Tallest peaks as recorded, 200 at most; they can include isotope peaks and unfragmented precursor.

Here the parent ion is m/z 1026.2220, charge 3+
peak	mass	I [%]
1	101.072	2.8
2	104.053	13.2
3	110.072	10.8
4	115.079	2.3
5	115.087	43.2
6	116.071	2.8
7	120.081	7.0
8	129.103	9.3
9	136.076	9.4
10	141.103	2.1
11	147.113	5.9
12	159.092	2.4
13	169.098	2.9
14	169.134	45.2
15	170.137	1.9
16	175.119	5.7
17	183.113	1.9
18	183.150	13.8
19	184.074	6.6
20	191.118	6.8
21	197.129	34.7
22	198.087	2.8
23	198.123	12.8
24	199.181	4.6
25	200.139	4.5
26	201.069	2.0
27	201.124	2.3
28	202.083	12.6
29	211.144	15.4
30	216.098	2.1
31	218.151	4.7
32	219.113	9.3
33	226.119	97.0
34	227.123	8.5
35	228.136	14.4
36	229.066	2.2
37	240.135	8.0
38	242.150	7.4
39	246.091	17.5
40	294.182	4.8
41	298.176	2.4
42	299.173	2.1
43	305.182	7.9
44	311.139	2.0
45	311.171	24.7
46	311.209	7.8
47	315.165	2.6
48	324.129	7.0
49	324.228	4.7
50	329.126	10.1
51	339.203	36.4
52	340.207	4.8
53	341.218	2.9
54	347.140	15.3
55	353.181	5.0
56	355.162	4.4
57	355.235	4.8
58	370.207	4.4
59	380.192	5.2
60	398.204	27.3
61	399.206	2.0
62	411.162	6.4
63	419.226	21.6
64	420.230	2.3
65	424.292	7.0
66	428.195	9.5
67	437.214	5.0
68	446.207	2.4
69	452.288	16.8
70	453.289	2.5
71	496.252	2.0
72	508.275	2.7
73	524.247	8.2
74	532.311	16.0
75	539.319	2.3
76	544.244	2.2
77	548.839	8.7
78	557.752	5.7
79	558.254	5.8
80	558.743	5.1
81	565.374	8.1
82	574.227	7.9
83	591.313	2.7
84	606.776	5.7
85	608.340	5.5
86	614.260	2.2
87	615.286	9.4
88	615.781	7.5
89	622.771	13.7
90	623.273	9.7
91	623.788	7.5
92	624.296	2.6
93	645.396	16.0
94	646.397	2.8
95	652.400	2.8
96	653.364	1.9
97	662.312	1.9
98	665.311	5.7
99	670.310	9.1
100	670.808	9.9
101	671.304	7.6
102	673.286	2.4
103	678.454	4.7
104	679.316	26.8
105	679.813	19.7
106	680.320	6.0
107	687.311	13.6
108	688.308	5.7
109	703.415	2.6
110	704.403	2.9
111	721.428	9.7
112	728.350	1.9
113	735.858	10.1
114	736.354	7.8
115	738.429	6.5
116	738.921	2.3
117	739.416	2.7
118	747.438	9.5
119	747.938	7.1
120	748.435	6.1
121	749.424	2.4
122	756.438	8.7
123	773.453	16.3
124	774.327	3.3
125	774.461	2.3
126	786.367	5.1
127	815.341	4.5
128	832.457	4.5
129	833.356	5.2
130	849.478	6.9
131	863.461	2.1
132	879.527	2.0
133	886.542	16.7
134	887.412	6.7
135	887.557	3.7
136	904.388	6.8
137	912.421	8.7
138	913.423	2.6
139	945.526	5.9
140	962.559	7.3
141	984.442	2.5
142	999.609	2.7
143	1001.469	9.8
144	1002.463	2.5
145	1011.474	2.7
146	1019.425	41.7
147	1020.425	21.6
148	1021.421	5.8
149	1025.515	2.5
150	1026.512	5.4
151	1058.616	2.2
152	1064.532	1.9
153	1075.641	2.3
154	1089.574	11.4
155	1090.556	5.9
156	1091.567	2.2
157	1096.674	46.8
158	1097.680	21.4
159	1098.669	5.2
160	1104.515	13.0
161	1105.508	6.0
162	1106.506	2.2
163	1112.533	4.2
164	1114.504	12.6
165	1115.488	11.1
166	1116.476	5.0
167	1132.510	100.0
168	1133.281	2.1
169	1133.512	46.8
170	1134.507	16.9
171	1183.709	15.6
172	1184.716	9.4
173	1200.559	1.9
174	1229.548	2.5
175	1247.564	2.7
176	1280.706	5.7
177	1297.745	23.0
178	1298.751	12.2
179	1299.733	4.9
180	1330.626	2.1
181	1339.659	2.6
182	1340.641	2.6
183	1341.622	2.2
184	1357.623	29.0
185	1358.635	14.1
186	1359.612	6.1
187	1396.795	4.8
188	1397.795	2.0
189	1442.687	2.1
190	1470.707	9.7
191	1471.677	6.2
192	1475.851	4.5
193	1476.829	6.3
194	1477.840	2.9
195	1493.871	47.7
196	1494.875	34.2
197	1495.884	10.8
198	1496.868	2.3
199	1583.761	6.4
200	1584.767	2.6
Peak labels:
ion	m/z
y1	147.113
y2	218.151
y3	305.182
y4	419.226
y5	532.311
y6	645.396
y7	773.453
y8	886.542
y10	1096.674
y10 2+	548.839
y11	1183.709
y12	1297.745
y14	1493.871
y14 2+	747.438
b2	246.091
b3	347.140
b4	446.207
b7	833.356
b9	1019.425
b10	1132.510
b11 2+	615.286
b12	1357.623
b12 2+	679.316
b13	1470.707
b13 2+	735.858
y1-H2O	129.103
y2-H2O	200.139
y2-NH3	201.124
y14-H2O	1475.851
y14-H2O 2+	738.429
y14-NH3 2+	738.921
b2-NH3	229.066
b3-H2O	329.126
b4-H2O	428.195
b10-H2O	1114.504
b10-NH3	1115.488
b10-H2O 2+	557.752
b11-NH3 2+	606.776
b12-H2O 2+	670.310
b12-NH3 2+	670.808
a10	1104.515
PV-CO internal	169.134
LP-CO internal	183.150
NS-H2O internal	184.074
PV internal	197.129
NT-H2O internal	198.087
PQ-CO internal	198.123
NS internal	202.083
LP internal	211.144
NT internal	216.098
PQ internal	226.119
IN internal	228.136
QI internal	242.150
SPL internal	298.176
PVN internal	311.171
NTV internal	315.165
HAD internal	324.129
IIP internal	324.228
LPQ internal	339.203
LIN internal	341.218
QII internal	355.235
PVNS internal	398.204
SHAD internal	411.162
HADL internal	437.214
LPQI internal	452.288
PLLQL internal	565.374
PVNSPL internal	608.340
PLLQLI internal	678.454
Imm-Q	101.072
Imm-M	104.053
Imm-H	110.072
Imm-Y	136.076
PV-CO internal iso1	170.137
PQ internal iso1	227.123
LPQ internal iso1	340.207
PVNS internal iso1	399.206
y4 iso1	420.230
LPQI internal iso1	453.289
b10-H2O 2+ iso1	558.254
y6 iso1	646.397
b12-NH3 2+ iso1	671.304
b12 2+ iso1	679.813
b12 2+ iso2	680.320
b13 2+ iso1	736.354
y14-NH3 2+ iso1	739.416
y14 2+ iso1	747.938
y14 2+ iso2	748.435
y7 iso1	774.461
b9 iso1	1020.425
b9 iso2	1021.421
y10 iso1	1097.680
b10 iso1	1133.512
b10 iso2	1134.507
y11 iso1	1184.716
y12 iso1	1298.751
b12 iso1	1358.635
y14 iso1	1494.875
y14 iso2	1495.884
Leading candidate: MNTVYSHADLPQIIPVNSPLLQLINSAK
Conf.: 99%
Modified residues: none
Chemical formula: C138H226N36O41S
Monoisotopic mass: 3075.6427 Da
Mass error: +0.5 ppm
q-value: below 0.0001
Protein match: Small ribosomal subunit protein mS29 (rsm23, Q7SD06)
Order taken from the database: M1-N2, Y5-H7, A8-D9, P15-V16, P19-L20

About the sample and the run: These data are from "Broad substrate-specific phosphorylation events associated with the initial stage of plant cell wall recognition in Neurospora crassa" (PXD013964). Origin (species): Neurospora crassa. Experimental condition: strain: FGSC 2489; genotype: wild type; medium: Vogel's salts, pre-grown on 2% sucrose; treatment: D-galacturonic acid + L-rhamnose; dose: 1 mM each; time: 2 minute. Digestion protease: trypsin. Which instrument? Q Exactive.